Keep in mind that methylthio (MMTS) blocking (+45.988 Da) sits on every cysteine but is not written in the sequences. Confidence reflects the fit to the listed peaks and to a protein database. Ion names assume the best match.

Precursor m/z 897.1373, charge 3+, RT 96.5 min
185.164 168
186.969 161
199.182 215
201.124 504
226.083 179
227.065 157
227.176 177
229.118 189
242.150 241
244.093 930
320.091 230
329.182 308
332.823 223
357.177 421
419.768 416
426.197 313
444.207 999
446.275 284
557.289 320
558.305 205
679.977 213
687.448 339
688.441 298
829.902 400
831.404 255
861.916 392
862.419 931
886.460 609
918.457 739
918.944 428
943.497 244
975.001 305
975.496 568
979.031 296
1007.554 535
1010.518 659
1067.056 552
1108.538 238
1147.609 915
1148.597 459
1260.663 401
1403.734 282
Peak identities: 199.182 II-CO internal, 201.124 b_2, 227.176 II internal, 229.118 DI internal, 242.150 LQ internal, 244.093 QD internal, 320.091 GM(ox)D internal, 329.182 b_3, 357.177 LQD internal, 426.197 b_4-H2O, 444.207 b_4, 446.275 y_4, 557.289 b_5, 687.448 y_6, 861.916 y_15++, 886.460 y_16-CH4SO++, 918.457 y_16++, 975.001 y_17++, 975.496 y_17++ M+1, 1010.518 y_18++, 1067.056 y_19++, 1147.609 y_10, 1260.663 y_11, 1403.734 y_12
Rank 1: SLQDIIAILGM(ox)DE(me)LSEEDKLTVAR (prob. 0.80); or SLQDIIAILGM(ox)D(me)ELSEEDKLTVAR (prob. 0.05)
Localization is not certain.
Source protein: ATP synthase subunit beta (LOC103512041, A0A3Q0J398)
Observed mass: 2688.390 Da

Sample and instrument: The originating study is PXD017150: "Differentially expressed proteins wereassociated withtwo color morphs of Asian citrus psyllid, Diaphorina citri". The sample originates from Diaphorina citri. Protein digestion was performed with trypsin. Mass spectrometer used: Q Exactive.